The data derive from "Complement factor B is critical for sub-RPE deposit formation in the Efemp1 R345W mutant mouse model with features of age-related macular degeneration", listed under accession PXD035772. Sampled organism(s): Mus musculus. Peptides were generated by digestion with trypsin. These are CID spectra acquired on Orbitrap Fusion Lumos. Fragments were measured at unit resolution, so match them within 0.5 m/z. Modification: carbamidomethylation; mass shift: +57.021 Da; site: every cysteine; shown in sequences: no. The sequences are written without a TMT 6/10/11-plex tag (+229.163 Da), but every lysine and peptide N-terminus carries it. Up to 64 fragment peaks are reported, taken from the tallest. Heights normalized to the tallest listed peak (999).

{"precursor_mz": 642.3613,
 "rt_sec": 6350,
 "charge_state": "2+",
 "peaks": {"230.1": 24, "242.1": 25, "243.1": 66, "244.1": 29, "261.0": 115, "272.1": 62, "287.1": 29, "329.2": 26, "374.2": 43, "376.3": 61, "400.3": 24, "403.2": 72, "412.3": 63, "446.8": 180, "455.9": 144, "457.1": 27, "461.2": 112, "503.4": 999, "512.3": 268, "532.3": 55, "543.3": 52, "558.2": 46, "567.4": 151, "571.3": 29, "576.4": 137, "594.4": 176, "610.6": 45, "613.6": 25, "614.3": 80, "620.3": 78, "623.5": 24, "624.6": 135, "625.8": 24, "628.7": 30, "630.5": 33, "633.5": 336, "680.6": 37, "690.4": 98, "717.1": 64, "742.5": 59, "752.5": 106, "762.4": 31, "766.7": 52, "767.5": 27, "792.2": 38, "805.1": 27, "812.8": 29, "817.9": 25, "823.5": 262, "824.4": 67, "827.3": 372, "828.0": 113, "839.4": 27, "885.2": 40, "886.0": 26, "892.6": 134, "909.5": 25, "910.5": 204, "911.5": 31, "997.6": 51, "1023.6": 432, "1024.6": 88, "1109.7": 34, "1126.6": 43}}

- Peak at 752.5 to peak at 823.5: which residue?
  Delta = 71.0; match: alanine (A) (residue mass 71.0).

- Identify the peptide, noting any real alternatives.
  GPPLGTASLQN, very high, 99%

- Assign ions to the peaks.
  y2 = 261.0 | y3 = 374.2 | y4 = 461.2 | y5 = 532.3 | y7 = 690.4 | y10 = 997.6 | b1 = 287.1 | b4 = 594.4 | b6 = 752.5 | b7 = 823.5 | b8 = 910.5 | b9 = 1023.6 | y2-H2O = 243.1 | b4-H2O = 576.4 | b8-H2O = 892.6 | a5 = 623.5 | prec-H2O^2 = 633.5 | b7 isotope = 824.4 | b8 isotope = 911.5 | b9 isotope = 1024.6

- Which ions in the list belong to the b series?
  b1, b4, b6, b7, b8 and b9.

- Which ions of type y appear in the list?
  y2, y3, y4, y5, y7 and y10.

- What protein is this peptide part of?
  IMP dehydrogenase (Impdh1, F6XXH9), residues 177 to 187.

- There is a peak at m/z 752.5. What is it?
  m/z 752.5 corresponds to b6, i.e. the first 6 residues (GPPLGT), charge 1+.